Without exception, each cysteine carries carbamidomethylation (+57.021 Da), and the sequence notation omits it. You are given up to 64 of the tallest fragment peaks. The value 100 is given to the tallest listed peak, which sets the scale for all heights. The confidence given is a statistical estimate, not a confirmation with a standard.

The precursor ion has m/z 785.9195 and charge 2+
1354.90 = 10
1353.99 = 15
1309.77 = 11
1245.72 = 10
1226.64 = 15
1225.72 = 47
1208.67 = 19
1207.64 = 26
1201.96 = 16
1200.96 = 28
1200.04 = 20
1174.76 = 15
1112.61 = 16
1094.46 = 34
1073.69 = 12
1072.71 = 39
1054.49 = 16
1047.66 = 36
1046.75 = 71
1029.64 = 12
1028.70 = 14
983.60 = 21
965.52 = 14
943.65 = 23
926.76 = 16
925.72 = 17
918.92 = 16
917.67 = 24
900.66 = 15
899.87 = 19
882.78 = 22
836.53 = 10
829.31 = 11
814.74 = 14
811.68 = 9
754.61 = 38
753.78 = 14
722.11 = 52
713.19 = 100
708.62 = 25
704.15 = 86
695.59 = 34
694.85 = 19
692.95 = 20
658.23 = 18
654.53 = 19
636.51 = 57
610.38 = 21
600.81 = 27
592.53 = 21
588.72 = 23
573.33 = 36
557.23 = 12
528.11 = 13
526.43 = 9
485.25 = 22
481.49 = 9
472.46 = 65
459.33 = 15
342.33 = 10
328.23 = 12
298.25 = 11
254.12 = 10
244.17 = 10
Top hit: none found

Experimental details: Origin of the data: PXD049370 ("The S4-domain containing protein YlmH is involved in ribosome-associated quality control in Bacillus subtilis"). The sample was taken from Bacillus subtilis subsp. subtilis str. 168. Sample conditions: strain: 168; material: cells; medium: LB; extract: anti-FLAG affinity pull-down, in-gel tryptic digest. Protein digestion was performed with trypsin. Analysis was carried out on Q Exactive Plus. MS2 resolution: low (0.5 m/z tolerance).